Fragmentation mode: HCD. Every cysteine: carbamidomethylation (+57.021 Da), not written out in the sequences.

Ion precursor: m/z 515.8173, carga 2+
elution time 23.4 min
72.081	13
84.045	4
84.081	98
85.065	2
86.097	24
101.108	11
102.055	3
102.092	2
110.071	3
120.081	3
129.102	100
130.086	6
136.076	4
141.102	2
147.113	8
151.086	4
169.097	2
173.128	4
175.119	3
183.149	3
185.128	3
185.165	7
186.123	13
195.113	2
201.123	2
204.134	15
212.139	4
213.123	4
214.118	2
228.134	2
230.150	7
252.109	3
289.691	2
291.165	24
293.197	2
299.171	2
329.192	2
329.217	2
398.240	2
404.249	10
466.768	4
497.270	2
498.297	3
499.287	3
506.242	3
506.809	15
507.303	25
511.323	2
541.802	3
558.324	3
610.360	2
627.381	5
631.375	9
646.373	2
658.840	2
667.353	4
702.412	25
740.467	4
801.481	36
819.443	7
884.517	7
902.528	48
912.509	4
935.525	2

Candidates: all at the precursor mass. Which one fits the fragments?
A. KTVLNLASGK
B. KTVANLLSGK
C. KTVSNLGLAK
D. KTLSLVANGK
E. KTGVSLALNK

Choice B, KTVANLLSGK. b and y ions that find a matching peak: 10 for A, 13 for B, 7 for C, 6 for D and 5 for E.

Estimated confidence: secure, 99%
Marked peaks:
  147.113 y1
  204.134 y2
  291.165 y3
  404.249 y4
  631.375 y6
  702.412 y7
  801.481 y8
  902.528 y9
  230.150 b2
  329.217 b3
  627.381 b6
  740.467 b7
  884.517 b9
  129.102 y1-H2O
  130.086 y1-NH3
  186.123 y2-H2O
  212.139 b2-H2O
  213.123 b2-NH3
  497.270 b5-NH3
  610.360 b6-NH3
  101.108 a1
  506.809 parent-H2O++
  507.303 parent-NH3++
  173.128 internal TV-CO
  201.123 internal TV
  228.134 internal NL
  299.171 internal ANL
  398.240 internal VANL
  72.081 V immonium
  84.081 K-NH3 immonium
  86.097 L/I immonium